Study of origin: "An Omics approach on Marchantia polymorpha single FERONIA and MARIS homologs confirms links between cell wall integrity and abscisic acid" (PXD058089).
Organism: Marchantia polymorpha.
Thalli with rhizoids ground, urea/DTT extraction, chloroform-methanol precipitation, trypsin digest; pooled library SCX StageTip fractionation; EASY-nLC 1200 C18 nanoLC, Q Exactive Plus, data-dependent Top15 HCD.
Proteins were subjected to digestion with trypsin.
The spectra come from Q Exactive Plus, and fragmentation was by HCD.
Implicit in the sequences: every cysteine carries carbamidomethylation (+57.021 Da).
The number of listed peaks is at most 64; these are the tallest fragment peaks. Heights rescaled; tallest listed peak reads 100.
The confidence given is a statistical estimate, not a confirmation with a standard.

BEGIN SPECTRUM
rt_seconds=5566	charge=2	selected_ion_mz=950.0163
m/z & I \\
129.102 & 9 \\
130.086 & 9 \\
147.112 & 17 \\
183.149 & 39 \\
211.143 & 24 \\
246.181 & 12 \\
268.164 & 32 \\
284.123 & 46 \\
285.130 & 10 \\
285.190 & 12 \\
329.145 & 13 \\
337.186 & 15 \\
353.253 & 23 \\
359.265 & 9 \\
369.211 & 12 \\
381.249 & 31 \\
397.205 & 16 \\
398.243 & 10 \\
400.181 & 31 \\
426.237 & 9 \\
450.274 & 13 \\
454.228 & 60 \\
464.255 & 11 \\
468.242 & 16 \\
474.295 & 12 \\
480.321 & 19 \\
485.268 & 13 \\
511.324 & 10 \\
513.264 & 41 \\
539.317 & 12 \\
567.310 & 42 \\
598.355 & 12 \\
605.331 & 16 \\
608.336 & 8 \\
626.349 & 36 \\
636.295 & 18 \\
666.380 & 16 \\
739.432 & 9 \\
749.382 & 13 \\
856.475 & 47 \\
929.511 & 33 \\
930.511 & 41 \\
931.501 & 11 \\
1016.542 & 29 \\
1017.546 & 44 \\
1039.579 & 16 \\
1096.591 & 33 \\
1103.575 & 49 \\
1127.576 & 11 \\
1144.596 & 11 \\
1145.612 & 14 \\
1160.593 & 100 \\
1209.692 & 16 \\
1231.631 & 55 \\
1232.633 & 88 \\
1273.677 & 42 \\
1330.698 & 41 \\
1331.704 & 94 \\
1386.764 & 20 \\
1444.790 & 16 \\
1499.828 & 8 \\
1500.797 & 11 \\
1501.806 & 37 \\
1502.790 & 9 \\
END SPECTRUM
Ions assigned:
ion	m/z
y1-H2O+	129.102
y1-NH3+	130.086
y1+	147.112
internal-LGP	268.164
b4+	329.145
internal-LGPT	369.211
internal-LLGP	381.249
b5+	400.181
y4+	464.255
a6+	485.268
b6+	513.264
a7+	598.355
b7-H2O+	608.336
b7+	626.349
y6+	636.295
b8+	739.432
y7+	749.382
y11-CH4SO+	1039.579
y12-CH4SO+	1096.591
y11+	1103.575
y12+	1160.593
y13+	1273.677
y14+	1386.764
y15+	1499.828
Sequence: DGGVALLLGPTGVIGDGM[Oxidation]LK, probability 99%
PTMs: oxidation on M18 | Chemical formula: C83H143N21O27S | Precursor mass error: -0.1 ppm | Source protein: Nuclear pore protein (AXG93_4360s1360, A0A176W2U5) | Position in protein: 632-651 | Species: Marchantia polymorpha | Observed mass: 1898.018 Da | Residues the ladder does not order: D1-V4, P10-V13, G15-D16, G17-L19